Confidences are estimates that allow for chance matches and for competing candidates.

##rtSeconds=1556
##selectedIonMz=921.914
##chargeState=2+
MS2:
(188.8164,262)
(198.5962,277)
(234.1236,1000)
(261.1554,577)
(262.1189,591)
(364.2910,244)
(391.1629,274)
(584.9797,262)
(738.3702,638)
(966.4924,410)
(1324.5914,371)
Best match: NFEQDNEDLYNSINK
Confidence in the match: 90%
Monoisotopic mass: 1841.8068 Da | Intensity explained: 79% | Backbone bonds with an ion: 6 of 14 | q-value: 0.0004 | Neutral mass: 1841.813 Da | Order taken from the database: N1-F2, D5-E7, D8-L9, Y10-I13, N14-K15
Peak assignments: 234.1236 (a2) | 261.1554 (y2) | 262.1189 (b2) | 391.1629 (b3) | 738.3702 (y6) | 966.4924 (y8) | 1324.5914 (y11)

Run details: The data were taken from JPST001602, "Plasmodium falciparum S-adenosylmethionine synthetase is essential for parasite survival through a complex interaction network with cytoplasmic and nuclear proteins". The sample: organism: Plasmodium falciparum; strain: NF54; extract: streptavidin pull-down of biotinylated proteins; method: nanoLC-MS/MS Orbitrap Exploris 480 DDA positive mode. Proteins were proteolysed with trypsin. Fragmentation was done with HCD.